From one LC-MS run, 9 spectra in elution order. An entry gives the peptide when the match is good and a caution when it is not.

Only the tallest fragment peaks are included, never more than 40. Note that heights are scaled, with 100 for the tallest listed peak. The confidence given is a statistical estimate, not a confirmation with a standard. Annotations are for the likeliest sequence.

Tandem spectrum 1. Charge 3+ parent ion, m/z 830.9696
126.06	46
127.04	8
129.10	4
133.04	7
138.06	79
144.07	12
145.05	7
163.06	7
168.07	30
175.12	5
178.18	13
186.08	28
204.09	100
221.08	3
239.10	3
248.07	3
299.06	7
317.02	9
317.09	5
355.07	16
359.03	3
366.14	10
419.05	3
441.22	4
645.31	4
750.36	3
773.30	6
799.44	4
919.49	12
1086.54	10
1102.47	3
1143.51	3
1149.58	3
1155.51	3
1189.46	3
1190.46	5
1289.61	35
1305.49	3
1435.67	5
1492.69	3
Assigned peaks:
immonium C(cam) 133.04
y1 175.12
b3-H2O 317.09
y3 441.22
y6 773.30
y11 1190.46
y12 1305.49
Best candidate: SSC[Carbamidomethyl]SSC[Carbamidomethyl]SQSGSADGGSTN[Deamidated]GC[Carbamidomethyl]N[Deamidated]HER, low

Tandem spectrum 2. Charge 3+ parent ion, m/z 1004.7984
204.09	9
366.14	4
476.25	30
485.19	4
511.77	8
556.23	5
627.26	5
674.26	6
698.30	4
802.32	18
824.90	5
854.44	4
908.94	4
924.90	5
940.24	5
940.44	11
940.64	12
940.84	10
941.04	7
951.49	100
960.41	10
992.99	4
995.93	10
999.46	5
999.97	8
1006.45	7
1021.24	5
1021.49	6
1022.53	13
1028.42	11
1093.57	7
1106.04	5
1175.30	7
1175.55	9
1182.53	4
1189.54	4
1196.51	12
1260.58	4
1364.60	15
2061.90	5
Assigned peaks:
y11(2+) 476.25
int. PEQ[Deamidated]E 485.19
y12(2+) 511.77
int. PEQ[Deamidated]EA 556.23
int. PEQ[Deamidated]EAA 627.26
b7 674.26
b8 802.32
y18(2+) 824.90
y10 854.44
y20(2+) 908.94
y11 951.49
y22(2+) 992.99
y12 1022.53
b10 1028.42
y13 1093.57
y24(2+) 1106.04
b12 1196.51
b14 1364.60
b21 2061.90
Best candidate: SEGAAEEQPEPAPAPEQ[Deamidated]EAAAPGPAAGGEAPK, high
Mods: deamidation on Q17
Calculated mass: 3011.3632 Da
Taxon: Mus musculus
Residues the ladder does not order: S1-E7, P9-E10, P11-A12, P13-A14, P15-A19, G23-K32

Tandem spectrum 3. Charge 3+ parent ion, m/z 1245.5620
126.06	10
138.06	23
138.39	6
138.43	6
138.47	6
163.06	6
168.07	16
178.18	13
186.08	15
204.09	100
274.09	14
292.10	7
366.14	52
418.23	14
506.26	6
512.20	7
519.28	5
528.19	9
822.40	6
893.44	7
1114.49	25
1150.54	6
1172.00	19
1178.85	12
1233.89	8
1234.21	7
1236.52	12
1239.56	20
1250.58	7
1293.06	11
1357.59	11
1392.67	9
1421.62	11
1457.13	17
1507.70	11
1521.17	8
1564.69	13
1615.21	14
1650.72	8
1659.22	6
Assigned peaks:
y4 418.23
b5 506.26
y5 519.28
b8 822.40
b9 893.44
y20(2+) 1114.49
b11 1150.54
y21(2+) 1172.00
y32(3+) 1178.85
y22(2+) 1236.52
p-H2O(3+) 1239.56
y12 1250.58
y23(2+) 1293.06
y24(2+) 1357.59
b13 1392.67
y25(2+) 1421.62
y26(2+) 1457.13
b14 1507.70
y27(2+) 1521.17
y28(2+) 1564.69
y29(2+) 1615.21
y30(2+) 1650.72
b30(2+) 1659.22
Best candidate: VTFSATSQAQELQ[Deamidated]DPSQHSYYDSGLEESETPSSK, high
Mods: deamidation on Q13
Calculated mass: 3733.6391 Da
Residues the ladder does not order: V1-T2, F3-S4, P15-D22, S23-E29, P31-K34

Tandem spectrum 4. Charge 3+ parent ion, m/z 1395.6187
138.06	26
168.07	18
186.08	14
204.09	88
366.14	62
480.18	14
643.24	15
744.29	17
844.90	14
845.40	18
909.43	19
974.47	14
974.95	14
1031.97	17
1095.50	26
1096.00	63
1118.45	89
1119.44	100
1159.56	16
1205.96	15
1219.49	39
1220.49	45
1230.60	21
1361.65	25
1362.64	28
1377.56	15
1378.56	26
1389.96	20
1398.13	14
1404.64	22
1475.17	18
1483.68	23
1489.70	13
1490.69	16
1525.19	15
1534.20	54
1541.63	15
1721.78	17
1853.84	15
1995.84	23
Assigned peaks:
y4 480.18
y5 643.24
y6 744.29
b17(2+) 845.40
b19(2+) 909.43
b9 974.47
b20(2+) 974.95
b21(2+) 1031.97
b22(2+) 1096.00
y9 1118.45
y9 iso1 1119.44
b11 1159.56
y10 1219.49
y10 iso1 1220.49
b12 1230.60
b13 1361.65
b13 iso1 1362.64
y12 1377.56
p-NH3(3+) 1389.96
b27(2+) 1404.64
b29-NH3(2+) 1475.17
b29(2+) 1483.68
b15 1489.70
b15 iso1 1490.69
b30-H2O(2+) 1525.19
b30(2+) 1534.20
Best candidate: NPHVQQAAQNAAMGAAQ[Deamidated]GAMNQPQTQYSATPNYTYSNEM, low; else NPHVQQAAQNAAMGAAQGAMN[Deamidated]QPQTQYSATPNYTYSNEM, very low; else NPHVQQAAQNAAMGAAQGAMNQPQ[Deamidated]TQYSATPNYTYSNEM, very low; else NPHVQQAAQNAAMGAAQGAMNQPQTQ[Deamidated]YSATPNYTYSNEM, very low
Too few site-determining ions to place the modification firmly.

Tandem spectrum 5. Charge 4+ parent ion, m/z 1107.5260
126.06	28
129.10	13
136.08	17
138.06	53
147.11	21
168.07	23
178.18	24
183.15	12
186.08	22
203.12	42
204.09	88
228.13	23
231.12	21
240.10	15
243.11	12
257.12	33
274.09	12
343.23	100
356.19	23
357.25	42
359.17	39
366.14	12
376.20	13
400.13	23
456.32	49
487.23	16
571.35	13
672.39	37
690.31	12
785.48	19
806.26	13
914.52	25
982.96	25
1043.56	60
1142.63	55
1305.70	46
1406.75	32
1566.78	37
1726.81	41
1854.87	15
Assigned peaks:
y1-H2O 129.10
y1 147.11
b3-NH3 240.10
b3 257.12
Best candidate: AQGMPEGGGALAEGFQVRM[Oxidation]FEFQNFERQFEEC[Carbamidomethyl]ISQSAVK selected as M+1, very low; else AQGM[Oxidation]PEGGGALAEGFQVRMFEFQNFERQFEEC[Carbamidomethyl]ISQSAVK selected as M+1, very low
Too few site-determining ions to place the modification firmly.

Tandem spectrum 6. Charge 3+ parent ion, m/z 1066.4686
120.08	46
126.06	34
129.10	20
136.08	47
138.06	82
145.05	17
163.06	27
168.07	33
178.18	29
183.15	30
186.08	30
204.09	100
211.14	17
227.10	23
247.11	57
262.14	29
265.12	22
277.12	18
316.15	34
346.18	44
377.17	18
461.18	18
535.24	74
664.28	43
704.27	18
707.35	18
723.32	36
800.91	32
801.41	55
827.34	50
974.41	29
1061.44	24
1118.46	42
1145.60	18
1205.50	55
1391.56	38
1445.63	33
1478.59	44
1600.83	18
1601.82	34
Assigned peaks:
immonium F 120.08
y6 707.35
y13(2+) 723.32
y13 1445.63
Best candidate: DNSDFDLLTVSETANEPPQDEGN[Deamidated]SFNSPR selected as M+1, very low; else DN[Deamidated]SDFDLLTVSETANEPPQDEGN[Deamidated]SFNSPR, very low; else DNSDFDLLTVSETAN[Deamidated]EPPQDEGN[Deamidated]SFNSPR, very low

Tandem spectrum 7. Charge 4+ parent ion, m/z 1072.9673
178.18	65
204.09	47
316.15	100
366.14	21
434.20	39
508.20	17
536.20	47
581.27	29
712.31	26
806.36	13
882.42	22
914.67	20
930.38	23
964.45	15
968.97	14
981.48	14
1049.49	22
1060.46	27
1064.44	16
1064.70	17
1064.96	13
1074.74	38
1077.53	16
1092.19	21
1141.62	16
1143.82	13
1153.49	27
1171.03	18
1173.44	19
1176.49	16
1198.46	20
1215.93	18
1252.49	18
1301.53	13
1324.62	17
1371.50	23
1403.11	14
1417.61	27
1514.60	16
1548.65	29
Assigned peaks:
y4 434.20
y5 581.27
y6 712.31
y8 930.38
y11 1301.53
Best candidate: EGVM[Oxidation]EFLLANHPLDC[Carbamidomethyl]PIC[Carbamidomethyl]DQGGEC[Carbamidomethyl]DLQDQSMMFGSDR selected as M+1, low

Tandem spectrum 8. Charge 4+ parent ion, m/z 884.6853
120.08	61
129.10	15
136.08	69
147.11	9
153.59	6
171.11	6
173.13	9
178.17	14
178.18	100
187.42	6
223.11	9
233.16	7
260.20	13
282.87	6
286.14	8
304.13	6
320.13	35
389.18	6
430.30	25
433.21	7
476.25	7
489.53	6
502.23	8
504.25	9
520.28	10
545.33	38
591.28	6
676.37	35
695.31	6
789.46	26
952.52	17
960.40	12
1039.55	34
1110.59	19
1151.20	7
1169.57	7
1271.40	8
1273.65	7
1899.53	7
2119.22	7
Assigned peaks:
immonium F 120.08
y1-H2O 129.10
immonium Y 136.08
y1 147.11
int. GI 171.11
y2 260.20
int. N[Deamidated]GI 286.14
b3 320.13
y4 430.30
b4 433.21
a5 476.25
b5 504.25
y9(2+) 520.28
y5 545.33
b6 591.28
y6 676.37
y7 789.46
y8 952.52
y9 1039.55
y10 1110.59
y11 1273.65
Best candidate: GDFLASLENDIKPAFGTNQEDYASYIMN[Deamidated]GIIK, high
Mods: deamidation on N28
Calculated mass: 3534.6865 Da
Residues the ladder does not order: G1-F3, L7-D21, G29-I30

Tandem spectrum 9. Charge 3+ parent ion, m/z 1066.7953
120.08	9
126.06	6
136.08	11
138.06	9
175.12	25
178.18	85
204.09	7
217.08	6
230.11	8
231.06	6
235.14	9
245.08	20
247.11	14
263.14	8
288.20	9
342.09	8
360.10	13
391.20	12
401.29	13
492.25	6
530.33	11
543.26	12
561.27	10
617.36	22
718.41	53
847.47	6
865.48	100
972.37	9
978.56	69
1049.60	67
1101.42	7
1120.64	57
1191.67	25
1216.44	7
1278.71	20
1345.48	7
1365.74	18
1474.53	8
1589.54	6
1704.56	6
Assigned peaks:
immonium F 120.08
immonium Y 136.08
y1 175.12
int. TD 217.08
int. QT 230.11
int. DD 231.06
a2 235.14
int. DE 245.08
b2 263.14
y2 288.20
int. DED-H2O 342.09
int. DED 360.10
b3 391.20
y3 401.29
b4 492.25
y4 530.33
b5-H3PO4 561.27
y5 617.36
y6 718.41
y7-H2O 847.47
y7 865.48
b8 972.37
y8 978.56
y9 1049.60
b9 1101.42
y10 1120.64
y11 1191.67
b10 1216.44
y12 1278.71
b11 1345.48
y13 1365.74
b12 1474.53
Best candidate: VYQTS[Phospho]PTDEDEEDDESSAAALFTSELLR, high; else VYQTSPT[Phospho]DEDEEDDESSAAALFTSELLR, very low
Too few site-determining ions to place the modification firmly.
Mods: phosphorylation on S5
Calculated mass: 3197.3449 Da
Taxon: Mus musculus
Residues the ladder does not order: V1-Y2, S5-D8, D13-E15

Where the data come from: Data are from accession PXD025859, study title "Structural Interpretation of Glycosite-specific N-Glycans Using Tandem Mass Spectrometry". Conditions of this sample: organism: Mus musculus; material: brain; treatment: untreated; extract: MAX glycopeptide enrichment. Proteolytic enzyme: trypsin. Which instrument and fragmentation? Orbitrap Fusion Lumos and HCD.